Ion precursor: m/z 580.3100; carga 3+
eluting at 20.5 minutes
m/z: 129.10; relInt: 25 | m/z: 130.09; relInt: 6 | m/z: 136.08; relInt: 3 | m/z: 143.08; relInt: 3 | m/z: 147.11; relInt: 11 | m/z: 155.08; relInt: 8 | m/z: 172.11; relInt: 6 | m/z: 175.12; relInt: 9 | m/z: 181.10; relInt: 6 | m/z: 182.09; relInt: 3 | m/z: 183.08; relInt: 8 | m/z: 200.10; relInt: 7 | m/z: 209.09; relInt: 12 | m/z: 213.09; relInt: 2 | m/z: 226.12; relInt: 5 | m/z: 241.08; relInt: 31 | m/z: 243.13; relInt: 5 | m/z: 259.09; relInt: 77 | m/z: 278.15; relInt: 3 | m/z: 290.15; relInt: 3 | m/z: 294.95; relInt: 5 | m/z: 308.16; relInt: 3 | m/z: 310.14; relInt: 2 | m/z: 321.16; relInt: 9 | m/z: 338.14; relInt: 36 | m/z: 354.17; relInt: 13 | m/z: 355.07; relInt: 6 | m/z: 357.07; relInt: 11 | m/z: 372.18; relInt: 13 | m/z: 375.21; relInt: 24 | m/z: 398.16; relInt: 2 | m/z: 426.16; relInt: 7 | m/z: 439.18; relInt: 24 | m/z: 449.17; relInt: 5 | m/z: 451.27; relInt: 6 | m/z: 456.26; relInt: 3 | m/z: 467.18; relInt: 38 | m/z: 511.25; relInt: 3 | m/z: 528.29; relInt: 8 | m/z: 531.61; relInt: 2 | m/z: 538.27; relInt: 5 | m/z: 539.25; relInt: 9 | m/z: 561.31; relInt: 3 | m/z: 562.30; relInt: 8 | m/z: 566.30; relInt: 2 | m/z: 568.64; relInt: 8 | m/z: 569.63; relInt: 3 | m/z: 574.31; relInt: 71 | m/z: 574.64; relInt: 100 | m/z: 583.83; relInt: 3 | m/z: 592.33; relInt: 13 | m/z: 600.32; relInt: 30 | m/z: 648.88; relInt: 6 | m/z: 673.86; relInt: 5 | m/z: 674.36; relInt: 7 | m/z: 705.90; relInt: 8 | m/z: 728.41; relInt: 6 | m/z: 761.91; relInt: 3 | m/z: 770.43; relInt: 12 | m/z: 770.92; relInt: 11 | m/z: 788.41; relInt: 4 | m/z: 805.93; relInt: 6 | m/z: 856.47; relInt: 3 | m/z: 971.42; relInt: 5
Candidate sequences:
1. QAENIKAQQKPQPMK (90%)
Mods: none
Elemental formula: C74H127N23O23S
Calculated mass: 1737.9196 Da
Precursor mass error: -6.6 ppm
Matched intensity: 53%
Bond coverage: 12 of 14
Protein match: Outer dynein arm-docking complex subunit 4 (ODAD4, Q96NG3)
Measured neutral mass: 1737.908 Da
Order not fixed by the main ion series: A7-Q8, P11-Q12
Annotation: 147.11 (y1 +K); 278.15 (y2 +M); 375.21 (y3 +P); 600.32 (y5 +PQ); 728.41 (y6 +K); 856.47 (y7 +Q); 528.29 (y9 2+ +AQ); 592.33 (y10 2+ +K); 648.88 (y11 2+ +I); 705.90 (y12 2+ +N); 770.43 (y13 2+ +E); 805.93 (y14 2+ +A); 200.10 (b2 +QA); 129.10 (y1-H2O); 130.09 (y1-NH3); 583.83 (y10-NH3 2+); 761.91 (y13-NH3 2+); 182.09 (b2-H2O); 183.08 (b2-NH3); 426.16 (b4-NH3); 538.27 (b5-H2O); 539.25 (b5-NH3); 561.31 (b10-H2O 2+); 673.86 (b12-H2O 2+); 674.36 (b12-NH3 2+); 788.41 (b14-NH3 2+); 172.11 (a2); 574.31 (prec-H2O 3+); 574.64 (prec-NH3 3+); 226.12 (internal-PQ); 451.27 (internal-KPQP); 456.26 (internal-KAQQ)

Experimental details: Organism: Homo sapiens. Digestion of the proteins employed trypsin. Fragmentation by HCD.